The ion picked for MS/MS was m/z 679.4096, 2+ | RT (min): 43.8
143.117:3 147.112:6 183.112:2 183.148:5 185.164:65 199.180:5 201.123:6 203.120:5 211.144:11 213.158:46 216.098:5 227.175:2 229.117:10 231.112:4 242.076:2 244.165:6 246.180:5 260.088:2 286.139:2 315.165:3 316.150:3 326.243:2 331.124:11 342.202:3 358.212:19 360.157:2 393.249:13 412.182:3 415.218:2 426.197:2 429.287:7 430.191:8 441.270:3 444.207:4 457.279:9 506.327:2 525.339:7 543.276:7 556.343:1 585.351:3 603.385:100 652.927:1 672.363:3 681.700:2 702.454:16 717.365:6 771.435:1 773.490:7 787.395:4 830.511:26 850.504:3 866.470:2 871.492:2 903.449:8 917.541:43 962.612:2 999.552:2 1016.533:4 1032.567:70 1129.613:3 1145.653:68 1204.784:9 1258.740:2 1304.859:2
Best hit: VIIDSGAVPLFVK (high, 99%)
PTMs: none | Chemical formula: C65H108N14O17 | Monoisotopic mass: 1356.8017 Da | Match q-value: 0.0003 | Measured neutral mass: 1356.805 Da | Order taken from the database: none
Peak assignments:
147.112 y1
246.180 y2
393.249 y3
506.327 y4
603.385 y5
702.454 y6
773.490 y7
830.511 y8
917.541 y9
1032.567 y10
1145.653 y11
1258.740 y12
213.158 b2
326.243 b3
441.270 b4
185.164 a2
183.148 int(PL-CO)
199.180 int(II-CO)
201.123 int(ID-CO)
211.144 int(PL)
216.098 int(SGA)
227.175 int(II)
229.117 int(ID)
242.076 int(DSG-H2O)
260.088 int(DSG)
315.165 int(SGAV)
316.150 int(IDS)
331.124 int(DSGA)
342.202 int(IID)
358.212 int(PLF)
457.279 int(VPLF)

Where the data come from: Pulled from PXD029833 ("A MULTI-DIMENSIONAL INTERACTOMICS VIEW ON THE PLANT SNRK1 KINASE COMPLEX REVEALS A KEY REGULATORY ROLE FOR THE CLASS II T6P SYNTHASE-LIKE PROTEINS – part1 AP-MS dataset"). The sample analysed here came from Arabidopsis thaliana. Cleaved with trypsin.